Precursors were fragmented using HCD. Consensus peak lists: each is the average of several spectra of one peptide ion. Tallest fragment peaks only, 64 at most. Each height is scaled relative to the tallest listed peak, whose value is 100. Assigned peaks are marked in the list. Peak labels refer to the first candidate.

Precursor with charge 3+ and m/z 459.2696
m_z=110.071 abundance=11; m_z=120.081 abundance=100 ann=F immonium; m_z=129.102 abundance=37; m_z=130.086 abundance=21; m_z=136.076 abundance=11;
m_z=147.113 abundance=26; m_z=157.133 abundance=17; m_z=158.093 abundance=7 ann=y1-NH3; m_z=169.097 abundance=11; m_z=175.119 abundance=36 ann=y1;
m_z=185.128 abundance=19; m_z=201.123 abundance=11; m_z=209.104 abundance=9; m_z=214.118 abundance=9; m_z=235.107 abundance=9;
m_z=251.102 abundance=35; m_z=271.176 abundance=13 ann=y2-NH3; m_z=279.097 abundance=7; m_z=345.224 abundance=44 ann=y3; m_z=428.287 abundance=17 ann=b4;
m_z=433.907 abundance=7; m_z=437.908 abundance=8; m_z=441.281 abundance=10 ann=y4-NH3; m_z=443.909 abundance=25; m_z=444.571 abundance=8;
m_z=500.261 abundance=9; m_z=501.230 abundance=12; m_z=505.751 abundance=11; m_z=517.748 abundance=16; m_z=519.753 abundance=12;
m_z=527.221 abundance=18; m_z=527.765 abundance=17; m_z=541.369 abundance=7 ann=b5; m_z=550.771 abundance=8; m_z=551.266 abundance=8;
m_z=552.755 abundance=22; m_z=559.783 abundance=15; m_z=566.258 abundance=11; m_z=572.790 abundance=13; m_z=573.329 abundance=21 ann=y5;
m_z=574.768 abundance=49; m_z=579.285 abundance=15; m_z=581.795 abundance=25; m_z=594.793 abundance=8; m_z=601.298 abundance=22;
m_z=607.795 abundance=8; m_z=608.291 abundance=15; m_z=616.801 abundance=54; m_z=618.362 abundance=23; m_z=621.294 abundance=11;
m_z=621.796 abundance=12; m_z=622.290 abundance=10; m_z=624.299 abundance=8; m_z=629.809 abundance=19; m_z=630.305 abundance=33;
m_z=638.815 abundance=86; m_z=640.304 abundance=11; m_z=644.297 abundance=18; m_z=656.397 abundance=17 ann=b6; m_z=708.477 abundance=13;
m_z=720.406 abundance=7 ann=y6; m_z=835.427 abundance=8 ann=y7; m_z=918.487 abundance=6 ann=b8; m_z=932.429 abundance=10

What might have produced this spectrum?
1. KTVVIDFDIGLR: confident, 99%

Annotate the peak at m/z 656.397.
m/z 656.397 is identified as b6, representing the first 6 residues (KTVVID), charge 1+.

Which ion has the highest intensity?
The m/z 120.081 peak is F immonium, meaning the immonium ion of phenylalanine.

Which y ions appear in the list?
y1, y3, y5, y6 and y7.

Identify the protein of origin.
Septum site-determining protein MinD (minD, P0AEZ3), residues 33 to 44.